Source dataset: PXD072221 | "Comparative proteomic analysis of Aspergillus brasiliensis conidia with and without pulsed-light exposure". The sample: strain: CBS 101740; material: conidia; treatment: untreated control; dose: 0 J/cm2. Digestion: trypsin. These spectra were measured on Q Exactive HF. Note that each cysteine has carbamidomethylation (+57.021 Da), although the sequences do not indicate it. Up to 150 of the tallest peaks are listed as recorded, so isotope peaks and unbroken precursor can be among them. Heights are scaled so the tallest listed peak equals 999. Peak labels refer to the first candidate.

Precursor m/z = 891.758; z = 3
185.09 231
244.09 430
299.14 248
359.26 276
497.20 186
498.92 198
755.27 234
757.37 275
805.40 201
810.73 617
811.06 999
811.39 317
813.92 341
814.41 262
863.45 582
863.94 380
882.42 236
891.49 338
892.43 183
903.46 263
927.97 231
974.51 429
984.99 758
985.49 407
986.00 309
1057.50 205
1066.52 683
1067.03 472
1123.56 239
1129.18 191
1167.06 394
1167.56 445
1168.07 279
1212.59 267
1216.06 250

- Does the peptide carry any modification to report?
  No, none.

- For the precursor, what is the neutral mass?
  First m/z − 1.00728, then × 3: 2672.252 Da.

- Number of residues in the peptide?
  It contains 25 residues.

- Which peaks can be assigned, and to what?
  y3 359.26
y8 903.46
y9 974.51
y11 1212.59
y14++ 757.37
y15++ 813.92
y16++ 863.45
y17++ 927.97
y18++ 984.99
y19++ 1066.52
y20++ 1123.56
y21++ 1167.06
y22+++ 810.73
b3 244.09
y15-NH3++ 805.40
y19-H2O++ 1057.50
PS internal 185.09
PSN internal 299.14
y22+++ iso1 811.06
y15++ iso1 814.41
y18++ iso1 985.49
y19++ iso1 1067.03
y21++ iso1 1167.56
y21++ iso2 1168.07

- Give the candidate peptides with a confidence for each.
  AGDPSNYNEVIETATHAGKDEDLVK, probability 99%